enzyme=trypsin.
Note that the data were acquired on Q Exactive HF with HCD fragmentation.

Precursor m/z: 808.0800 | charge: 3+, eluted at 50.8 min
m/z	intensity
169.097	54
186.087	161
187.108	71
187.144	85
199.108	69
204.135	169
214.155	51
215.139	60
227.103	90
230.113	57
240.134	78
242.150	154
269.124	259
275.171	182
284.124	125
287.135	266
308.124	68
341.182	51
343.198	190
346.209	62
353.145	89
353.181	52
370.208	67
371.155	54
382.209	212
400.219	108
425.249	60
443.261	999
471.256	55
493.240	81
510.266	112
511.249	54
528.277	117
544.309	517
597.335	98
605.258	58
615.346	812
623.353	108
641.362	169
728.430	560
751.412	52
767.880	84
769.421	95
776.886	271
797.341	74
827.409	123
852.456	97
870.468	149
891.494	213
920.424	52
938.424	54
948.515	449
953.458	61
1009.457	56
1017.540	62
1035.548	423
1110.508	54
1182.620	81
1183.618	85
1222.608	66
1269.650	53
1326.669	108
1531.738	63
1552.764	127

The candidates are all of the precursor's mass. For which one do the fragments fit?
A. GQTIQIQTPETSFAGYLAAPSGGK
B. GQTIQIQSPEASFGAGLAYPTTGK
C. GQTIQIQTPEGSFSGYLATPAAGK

C, GQTIQIQTPEGSFSGYLATPAAGK.

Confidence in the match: very strong
Fragment annotation: y5 443.261, y7 615.346, y8 728.430, y6 544.309, y10 948.515, y11 1035.548, y16 2+ 776.886, b3 287.135, b3-H2O 269.124, y9 891.494, b4-H2O 382.209, int. QTI 343.198, y3 275.171, b6 641.362, y2 204.135, b2 186.087, int. IQ 242.150, b8 870.468, y16 1552.764, int. PEG 284.124, y17 2+ 827.409, b5 528.277, b5-H2O 510.266, b6-H2O 623.353, y14 1326.669, b4 400.219, y7-H2O 597.335, b8-H2O 852.456, b7 769.421, int. PE 227.103, y12 isotope 1183.618, int. TI-CO 187.144, y16-H2O 2+ 767.880, y12 1182.620, int. PAA 240.134, y2-NH3 187.108, int. TP 199.108, int. SGY 308.124, int. QIQ 370.208, b12-H2O 1222.608, b15 1531.738, y11-H2O 1017.540, y4 346.209, int. TI 215.139, int. PEGSFS 605.258, int. QT 230.113, int. QTIQ 471.256, b5-NH3 511.249, int. PEGS 371.155, int. PA 169.097, y13 1269.650, b7-H2O 751.412, int. IQ-CO 214.155, int. ATPA 341.182